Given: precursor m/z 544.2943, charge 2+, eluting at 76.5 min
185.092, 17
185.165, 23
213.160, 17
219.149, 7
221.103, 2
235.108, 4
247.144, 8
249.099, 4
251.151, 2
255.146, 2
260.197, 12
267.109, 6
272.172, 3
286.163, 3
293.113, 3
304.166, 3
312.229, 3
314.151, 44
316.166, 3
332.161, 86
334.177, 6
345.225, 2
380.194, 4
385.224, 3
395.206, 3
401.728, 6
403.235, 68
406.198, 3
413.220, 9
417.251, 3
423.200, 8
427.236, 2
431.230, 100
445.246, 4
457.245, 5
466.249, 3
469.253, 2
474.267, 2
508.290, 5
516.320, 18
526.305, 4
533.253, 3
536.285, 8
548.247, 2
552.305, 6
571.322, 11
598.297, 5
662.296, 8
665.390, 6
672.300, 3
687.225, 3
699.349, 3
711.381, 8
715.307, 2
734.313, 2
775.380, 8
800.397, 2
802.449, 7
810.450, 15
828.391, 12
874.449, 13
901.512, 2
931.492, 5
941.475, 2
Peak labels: y2 +IK at 260.197, y4 +YE at 552.305, y5 +I at 665.390, y6 +H at 802.449, y6++ at 401.728, y7 +E at 931.492, y7++ at 466.249, b4 at 423.200, b5 +I at 536.285, b6 +Y at 699.349, b7 +E at 828.391, b8 +I at 941.475, y7-H2O++ at 457.245, a4 at 395.206, a5 at 508.290, a7 at 800.397
Peptide call: GVEHIYEIK (0.90)
Modifications: none; Precursor error: +2.8 ppm; Backbone bonds with an ion: 7 of 8; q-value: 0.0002; Peptide ends: one end was not made by the enzyme; Order not fixed by the main ion series: G1-V2

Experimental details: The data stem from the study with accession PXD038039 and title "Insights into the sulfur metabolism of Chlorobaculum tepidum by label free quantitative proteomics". Species of origin: Chlorobaculum tepidum TLS. Sample details: material: whole cell lysate; time: 20 hours post incubation. The protease here was trypsin. Frag. method: HCD.